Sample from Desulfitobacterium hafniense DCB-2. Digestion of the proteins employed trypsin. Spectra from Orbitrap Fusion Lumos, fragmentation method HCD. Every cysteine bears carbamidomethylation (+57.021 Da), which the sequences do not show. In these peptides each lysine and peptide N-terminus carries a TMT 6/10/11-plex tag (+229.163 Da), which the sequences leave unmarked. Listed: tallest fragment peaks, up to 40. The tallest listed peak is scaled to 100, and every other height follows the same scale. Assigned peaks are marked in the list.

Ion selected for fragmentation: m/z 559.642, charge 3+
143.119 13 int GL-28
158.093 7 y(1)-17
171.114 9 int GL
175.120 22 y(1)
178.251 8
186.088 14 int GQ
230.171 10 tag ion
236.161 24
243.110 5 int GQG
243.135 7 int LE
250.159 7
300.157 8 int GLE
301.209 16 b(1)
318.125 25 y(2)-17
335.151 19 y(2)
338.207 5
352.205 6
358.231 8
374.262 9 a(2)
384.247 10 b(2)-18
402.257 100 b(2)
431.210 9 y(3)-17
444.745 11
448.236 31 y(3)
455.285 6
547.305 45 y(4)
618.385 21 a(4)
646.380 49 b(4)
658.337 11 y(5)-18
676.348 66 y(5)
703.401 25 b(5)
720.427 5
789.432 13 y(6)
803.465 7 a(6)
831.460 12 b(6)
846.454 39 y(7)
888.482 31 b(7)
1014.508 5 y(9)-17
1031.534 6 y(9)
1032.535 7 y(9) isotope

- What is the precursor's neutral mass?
  Take the m/z, subtract 1.00728, multiply what remains by 3, and you get 1675.904 Da.

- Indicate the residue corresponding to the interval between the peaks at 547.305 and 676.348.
  Here the gap is 129.043, a match for glutamate (E) with its residue mass of 129.043.

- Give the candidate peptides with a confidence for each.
  ATPFGQGLEVICR
How sure: 0.99

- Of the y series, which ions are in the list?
  y1, y2, y3, y4, y5, y6, y7 and y9.

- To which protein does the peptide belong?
  phosphoribosylaminoimidazolesuccinocarboxamide synthase (Dhaf_0799, B8FWX6), residues 88 to 100.

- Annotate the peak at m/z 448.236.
  You are looking at y(3) at m/z 448.236, which corresponds to the last 3 residues (ICR), charge 1+.